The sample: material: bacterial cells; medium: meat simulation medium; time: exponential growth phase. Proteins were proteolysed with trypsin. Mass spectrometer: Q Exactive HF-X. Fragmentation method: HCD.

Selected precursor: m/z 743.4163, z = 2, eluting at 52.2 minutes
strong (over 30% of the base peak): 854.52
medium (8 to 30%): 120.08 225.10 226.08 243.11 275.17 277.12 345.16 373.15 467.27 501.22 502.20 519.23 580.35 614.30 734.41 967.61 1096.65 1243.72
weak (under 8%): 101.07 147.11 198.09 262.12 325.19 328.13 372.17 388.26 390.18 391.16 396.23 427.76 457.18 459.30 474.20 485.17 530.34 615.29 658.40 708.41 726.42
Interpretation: QNFEIPVQAAIGAK, probability 99%
Modified residues: none | Chemical formula: C67H108N18O20 | Calculated monoisotopic mass: 1484.7987 Da | Intensity explained: 89% | Bonds covered: 10 of 13 | Neutral mass: 1484.818 Da
Matched peaks: 854.52 (y9); 373.15 (b3-17); 502.20 (b4-17); 243.11 (b2); 734.41 (prec-18^2); 120.08 (F immonium); 277.12 (internal-FE); 967.61 (y10); 501.22 (b4-18); 519.23 (b4); 467.27 (internal-PVQAA); 226.08 (b2-17); 225.10 (b2-18); 1096.65 (y11); 275.17 (y3); 1243.72 (y12); 614.30 (b5-18); 580.35 (internal-PVQAAI); 390.18 (b3); 388.26 (y4); 530.34 (y6); 101.07 (a1); 325.19 (internal-PVQ); 427.76 (y9^2); 459.30 (y5); 658.40 (y7); 391.16 (internal-NFE); 372.17 (b3-18); 396.23 (internal-PVQA); 147.11 (y1); 262.12 (internal-NF)